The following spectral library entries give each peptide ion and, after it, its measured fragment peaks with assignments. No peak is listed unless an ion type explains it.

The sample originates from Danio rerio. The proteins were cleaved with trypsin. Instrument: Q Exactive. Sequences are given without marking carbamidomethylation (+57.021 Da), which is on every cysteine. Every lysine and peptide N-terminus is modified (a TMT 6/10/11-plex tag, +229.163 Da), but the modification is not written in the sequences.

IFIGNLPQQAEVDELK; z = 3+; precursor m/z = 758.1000
101.071 <8> (Q immonium)
102.056 <6> (E immonium)
120.081 <7> (F immonium)
198.124 <7> (internal PQ-CO)
201.087 <5> (internal AE)
226.119 <39> (internal PQ)
230.170 <64> (cleaved tag)
315.260 <24> (a(1)+)
343.254 <36> (b(1)+)
354.177 <31> (internal PQQ)
376.276 <60> (y(1)+)
425.215 <5> (internal PQQA)
489.360 <30> (y(2)+)
490.323 <39> (b(2)+)
603.407 <30> (b(3)+)
618.403 <21> (y(3)+)
660.428 <30> (b(4)+)
733.428 <29> (y(4)+)
746.475 <26> (a(5)+)
774.471 <100> (b(5)+)
832.496 <19> (y(5)+)
859.561 <16> (a(6)+)
887.555 <58> (b(6)+)
961.542 <14> (y(6)+)
1032.581 <7> (y(7)+)
Match confidence: almost certain, 99%